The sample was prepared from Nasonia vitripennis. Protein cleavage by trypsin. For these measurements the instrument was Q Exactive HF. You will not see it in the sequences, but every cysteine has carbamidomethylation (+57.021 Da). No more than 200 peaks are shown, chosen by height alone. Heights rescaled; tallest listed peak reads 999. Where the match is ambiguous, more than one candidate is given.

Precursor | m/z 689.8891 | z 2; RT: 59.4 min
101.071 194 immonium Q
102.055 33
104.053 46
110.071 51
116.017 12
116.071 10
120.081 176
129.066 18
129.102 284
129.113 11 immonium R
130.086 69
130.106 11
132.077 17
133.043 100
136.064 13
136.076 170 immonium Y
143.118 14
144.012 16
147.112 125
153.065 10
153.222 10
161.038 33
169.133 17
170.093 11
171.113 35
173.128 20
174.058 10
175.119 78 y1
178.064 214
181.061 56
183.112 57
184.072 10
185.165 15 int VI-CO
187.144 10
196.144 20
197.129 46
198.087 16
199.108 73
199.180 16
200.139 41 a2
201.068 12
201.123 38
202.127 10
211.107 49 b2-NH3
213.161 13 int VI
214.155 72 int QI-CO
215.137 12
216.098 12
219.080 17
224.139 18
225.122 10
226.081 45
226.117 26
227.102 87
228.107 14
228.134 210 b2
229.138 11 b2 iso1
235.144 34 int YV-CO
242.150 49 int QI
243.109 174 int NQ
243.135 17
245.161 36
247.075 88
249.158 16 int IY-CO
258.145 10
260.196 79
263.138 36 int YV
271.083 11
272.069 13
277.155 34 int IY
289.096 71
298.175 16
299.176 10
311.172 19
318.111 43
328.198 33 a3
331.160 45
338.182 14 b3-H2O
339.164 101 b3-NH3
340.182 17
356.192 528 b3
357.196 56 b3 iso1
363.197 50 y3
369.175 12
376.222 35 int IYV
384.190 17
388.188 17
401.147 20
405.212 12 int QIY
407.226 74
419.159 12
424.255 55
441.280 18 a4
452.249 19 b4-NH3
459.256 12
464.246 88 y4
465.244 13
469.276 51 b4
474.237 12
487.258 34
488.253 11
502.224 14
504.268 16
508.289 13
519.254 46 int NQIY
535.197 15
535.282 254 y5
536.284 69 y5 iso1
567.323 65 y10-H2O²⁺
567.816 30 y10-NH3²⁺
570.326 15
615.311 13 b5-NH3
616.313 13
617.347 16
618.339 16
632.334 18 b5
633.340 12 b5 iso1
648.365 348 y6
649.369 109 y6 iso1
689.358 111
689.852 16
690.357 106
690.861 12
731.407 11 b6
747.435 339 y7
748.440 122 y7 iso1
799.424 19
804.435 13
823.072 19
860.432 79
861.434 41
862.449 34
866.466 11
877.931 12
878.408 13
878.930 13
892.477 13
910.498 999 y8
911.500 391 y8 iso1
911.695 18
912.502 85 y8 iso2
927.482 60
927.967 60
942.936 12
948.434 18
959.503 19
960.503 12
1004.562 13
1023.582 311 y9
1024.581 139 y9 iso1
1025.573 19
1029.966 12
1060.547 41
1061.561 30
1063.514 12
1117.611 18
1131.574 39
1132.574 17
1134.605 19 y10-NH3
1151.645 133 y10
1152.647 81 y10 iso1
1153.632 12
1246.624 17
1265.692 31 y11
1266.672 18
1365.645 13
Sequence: INQIYVIATSTR
Match probability: 99%
Modified residues: none
Calculated monoisotopic mass: 1377.7616 Da
Precursor error: +1.5 ppm
Explained intensity: 60%
Taxon: Nasonia vitripennis
Order not shown by the fragments: S10-T11
Likely co-fragmented peptide: MDATVNELEDIK/2 at m/z 689.33, with 147.112 y1 | 247.075 b2 | 260.196 y2 | 318.111 b3 | 419.159 b4 | 504.268 y4 | 617.347 y5 | 860.432 y7 | 959.503 y8 | 1060.547 y9